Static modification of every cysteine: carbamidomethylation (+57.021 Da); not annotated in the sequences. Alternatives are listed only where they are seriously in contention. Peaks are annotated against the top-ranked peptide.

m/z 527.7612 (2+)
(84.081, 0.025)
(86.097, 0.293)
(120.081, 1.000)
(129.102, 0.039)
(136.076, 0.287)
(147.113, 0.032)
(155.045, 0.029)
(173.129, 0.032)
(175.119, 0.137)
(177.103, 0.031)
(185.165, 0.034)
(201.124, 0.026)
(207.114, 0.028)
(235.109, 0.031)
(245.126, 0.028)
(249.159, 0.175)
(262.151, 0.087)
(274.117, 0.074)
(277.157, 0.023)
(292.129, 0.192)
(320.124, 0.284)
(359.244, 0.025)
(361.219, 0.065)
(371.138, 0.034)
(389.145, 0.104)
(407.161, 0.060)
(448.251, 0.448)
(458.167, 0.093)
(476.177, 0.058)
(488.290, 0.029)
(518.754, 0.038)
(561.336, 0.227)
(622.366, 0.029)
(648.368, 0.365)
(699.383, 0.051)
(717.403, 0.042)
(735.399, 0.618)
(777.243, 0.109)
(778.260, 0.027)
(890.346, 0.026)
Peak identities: y1 = 175.119, y2 = 262.151, y3 = 361.219, y4 = 448.251, y5 = 561.336, y6 = 648.368, y7 = 735.399, b3 = 320.124, b4 = 407.161, y2-17 = 245.126, b2-18 = 155.045, b4-18 = 389.145, b5-18 = 476.177, a3 = 292.129, parent-18^2 = 518.754, internal SI-28 = 173.129, internal SI = 201.124, internal FS-28 = 207.114, internal FS = 235.109, immonium L/I = 86.097, immonium F = 120.081
Putative peptide: (+27.99)-SGFSSISVSR (85%); or S(+27.99)GFSSISVSR (5%)
Molecular formula: C44H71N13O17 | Theoretical neutral mass: 1053.5091 Da | Precursor mass error: -1.2 ppm | Intensity explained: 78% | Backbone bonds with an ion: 7 of 9 | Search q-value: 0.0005 | Source protein: Keratin, type II cytoskeletal 6B (KRT6B, P04259) | Protein's organism: Homo sapiens | Measured neutral mass: 1053.508 Da

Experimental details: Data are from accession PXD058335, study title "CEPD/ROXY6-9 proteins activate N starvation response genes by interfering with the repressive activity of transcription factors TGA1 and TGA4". Material from Arabidopsis thaliana was analysed. Experimental condition: strain: Col-0; material: root; treatment: biotin 150 µM, 1 h; extract: streptavidin pull-down of biotinylated proteins. Digest: trypsin. The instrument used was Q Exactive HF. Processing: isotope clusters collapsed and converted to charge 1; other peaks left as measured.